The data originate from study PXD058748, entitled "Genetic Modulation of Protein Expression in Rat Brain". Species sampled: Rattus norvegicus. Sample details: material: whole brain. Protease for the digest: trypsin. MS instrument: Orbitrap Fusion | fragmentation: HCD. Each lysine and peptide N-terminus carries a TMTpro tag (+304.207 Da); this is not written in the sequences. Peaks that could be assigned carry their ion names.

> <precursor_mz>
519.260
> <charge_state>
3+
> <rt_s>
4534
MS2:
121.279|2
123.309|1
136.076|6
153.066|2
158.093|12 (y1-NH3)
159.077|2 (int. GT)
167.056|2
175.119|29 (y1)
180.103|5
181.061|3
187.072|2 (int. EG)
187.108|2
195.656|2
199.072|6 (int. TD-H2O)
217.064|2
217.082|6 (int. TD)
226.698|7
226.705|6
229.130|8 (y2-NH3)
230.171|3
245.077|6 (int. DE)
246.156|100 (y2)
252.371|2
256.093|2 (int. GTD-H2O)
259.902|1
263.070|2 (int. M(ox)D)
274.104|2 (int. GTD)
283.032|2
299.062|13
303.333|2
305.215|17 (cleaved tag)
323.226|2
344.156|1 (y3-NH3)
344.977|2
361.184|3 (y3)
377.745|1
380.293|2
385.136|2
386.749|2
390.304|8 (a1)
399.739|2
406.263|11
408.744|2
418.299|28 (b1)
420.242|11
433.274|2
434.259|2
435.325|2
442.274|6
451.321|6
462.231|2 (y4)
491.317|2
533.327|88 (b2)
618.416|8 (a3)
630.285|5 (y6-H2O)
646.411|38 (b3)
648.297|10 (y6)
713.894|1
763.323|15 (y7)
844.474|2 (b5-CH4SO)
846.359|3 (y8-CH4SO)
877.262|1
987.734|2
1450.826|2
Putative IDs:
  LDLM(ox)DEGTDAR, 99%
Monoisotopic mass: 1554.7520 Da | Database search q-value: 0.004 | Residues the ladder does not order: E6-G7